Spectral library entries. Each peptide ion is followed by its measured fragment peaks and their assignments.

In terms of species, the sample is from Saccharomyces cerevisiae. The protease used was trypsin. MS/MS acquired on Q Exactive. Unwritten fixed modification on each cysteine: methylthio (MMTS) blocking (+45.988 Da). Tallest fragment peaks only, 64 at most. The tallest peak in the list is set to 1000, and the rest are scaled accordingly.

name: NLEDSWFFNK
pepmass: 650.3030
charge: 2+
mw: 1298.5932
productMz: [102.055, 103.076, 110.071, 120.081, 129.102, 133.086, 136.076, 141.102, 147.101, 147.113, 155.118, 158.964, 159.091, 169.097, 175.119, 177.112, 183.112, 183.148, 185.164, 197.128, 200.139, 201.123, 211.107, 215.138, 217.136, 219.149, 225.123, 228.133, 229.117, 244.129, 261.155, 268.976, 298.139, 304.947, 306.944, 308.940, 322.958, 324.956, 326.171, 326.951, 354.166, 357.177, 371.135, 389.146, 408.224, 418.202, 443.264, 453.238, 472.183, 531.288, 555.291, 637.272, 644.374, 731.405, 741.370, 828.405, 846.435, 884.512, 885.518, 903.479, 943.424, 1053.607, 1054.448, 1072.471]
int: [144, 182, 58, 299, 270, 216, 184, 161, 99, 122, 128, 390, 109, 98, 123, 89, 282, 32, 37, 124, 1000, 88, 94, 72, 62, 35, 107, 195, 37, 32, 156, 641, 35, 81, 117, 80, 34, 114, 60, 66, 184, 35, 32, 64, 215, 103, 92, 37, 37, 201, 187, 33, 38, 193, 37, 127, 245, 73, 110, 62, 150, 94, 65, 257]
ann: ["imm(E)", null, null, "imm(F)", "y1-H2O", null, null, null, null, "y1", null, null, "imm(W)", null, null, null, null, null, null, null, "a2", null, "b2-NH3", null, null, null, null, "b2", null, "y2-NH3", "y2", null, null, null, null, null, null, null, null, null, null, "b3", "int. DSW-H2O", "int. DSW", "y3", null, null, null, null, null, "y4", null, null, null, "y5", "y6", null, null, null, null, "y7", null, null, "y8"]
Posterior probability: 0.99